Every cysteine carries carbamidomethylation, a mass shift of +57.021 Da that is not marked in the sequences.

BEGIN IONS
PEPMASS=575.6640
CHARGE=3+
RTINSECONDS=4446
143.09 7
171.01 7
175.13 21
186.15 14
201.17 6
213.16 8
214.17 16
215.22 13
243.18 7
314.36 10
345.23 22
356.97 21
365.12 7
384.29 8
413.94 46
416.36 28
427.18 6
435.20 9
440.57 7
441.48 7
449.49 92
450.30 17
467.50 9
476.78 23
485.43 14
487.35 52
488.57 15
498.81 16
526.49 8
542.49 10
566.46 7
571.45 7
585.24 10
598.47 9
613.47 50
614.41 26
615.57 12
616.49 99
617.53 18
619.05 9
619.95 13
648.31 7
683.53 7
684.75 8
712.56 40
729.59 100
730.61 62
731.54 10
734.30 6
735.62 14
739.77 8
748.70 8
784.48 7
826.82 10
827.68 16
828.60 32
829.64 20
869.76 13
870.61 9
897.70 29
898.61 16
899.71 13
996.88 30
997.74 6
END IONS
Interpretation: RNITGAVNAVIEAAGLR - 0.99
Chemical formula: C73H129N25O23
Precursor mass error: +0.5 ppm
Matched intensity: 62%
Backbone bonds with an ion: 13 of 16
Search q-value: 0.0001
Taxon: Methylorubrum extorquens
Residues whose order the peaks leave open: R1-I3, G15-L16
Ions assigned: 175.13 (y1), 345.23 (y3), 356.97 (b7++), 384.29 (b3), 413.94 (b8++), 416.36 (y4), 440.57 (b9-H2O++), 449.49 (b9++), 485.43 (b4), 487.35 (y5), 542.49 (b5), 598.47 (y6-H2O), 613.47 (b6), 614.41 (b6 iso1), 616.49 (y6), 617.53 (y6 iso1), 619.95 (b12++), 712.56 (b7), 729.59 (y7), 828.60 (y8), 829.64 (y8 iso1), 897.70 (b9), 898.61 (b9 iso1)

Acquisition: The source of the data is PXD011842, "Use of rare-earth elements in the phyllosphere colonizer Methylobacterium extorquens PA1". Sampled organism(s): Methylorubrum extorquens PA1. Experimental condition: strain: PA1; material: bacterial cells. Cleaved with trypsin. Measured on Orbitrap Fusion (HCD). Fragments were measured at unit resolution, so match them within 0.5 m/z.